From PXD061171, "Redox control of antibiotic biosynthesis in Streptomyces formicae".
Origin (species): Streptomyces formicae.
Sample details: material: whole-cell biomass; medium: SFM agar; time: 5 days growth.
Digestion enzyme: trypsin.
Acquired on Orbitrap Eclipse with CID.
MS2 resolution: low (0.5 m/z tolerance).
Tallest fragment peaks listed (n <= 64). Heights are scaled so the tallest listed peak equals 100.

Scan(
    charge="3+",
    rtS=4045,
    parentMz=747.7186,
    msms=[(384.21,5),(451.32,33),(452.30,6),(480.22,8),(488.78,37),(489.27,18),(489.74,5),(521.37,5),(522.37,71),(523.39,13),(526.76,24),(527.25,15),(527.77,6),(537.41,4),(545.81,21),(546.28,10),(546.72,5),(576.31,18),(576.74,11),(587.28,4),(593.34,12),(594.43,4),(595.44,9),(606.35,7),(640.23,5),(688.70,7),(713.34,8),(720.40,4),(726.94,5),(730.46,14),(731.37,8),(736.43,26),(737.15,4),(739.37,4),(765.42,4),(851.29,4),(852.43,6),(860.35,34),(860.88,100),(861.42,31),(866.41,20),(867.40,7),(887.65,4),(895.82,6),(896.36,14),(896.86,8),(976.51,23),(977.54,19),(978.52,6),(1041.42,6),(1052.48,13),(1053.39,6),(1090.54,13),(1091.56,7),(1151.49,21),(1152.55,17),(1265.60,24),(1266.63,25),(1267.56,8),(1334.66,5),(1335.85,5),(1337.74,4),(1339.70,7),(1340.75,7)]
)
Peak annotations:
451.32,y1
522.37,y2
593.34,y3
976.51,y7
488.78,y7^2+
1090.54,y8
545.81,y8^2+
595.44,y9^2+
606.35,b3
866.41,b5
1052.48,b6
526.76,b6^2+
1151.49,b7
576.74,b7^2+
1265.60,b8
739.37,b10^2+
860.88,b13^2+
896.36,b14^2+
730.46,b10-18^2+
452.30,y1 M+1
523.39,y2 M+1
594.43,y3 M+1
867.40,b5 M+1
1053.39,b6 M+1
1091.56,y8 M+1
1152.55,b7 M+1
Best match: [TMTpro]-GEDPYWVNPDGNAAK[TMTpro]
Estimated confidence: 0.99
Close rivals: n/a
Elemental formula: C88[13C]14H151N21[15N]4O31; Error: -0.9 ppm; Share of listed intensity explained: 60%; Backbone bonds with an ion: 9 of 14; Protein: Glucanase (KY5_2990c, A0A291Q8X3); Protein positions: 54-68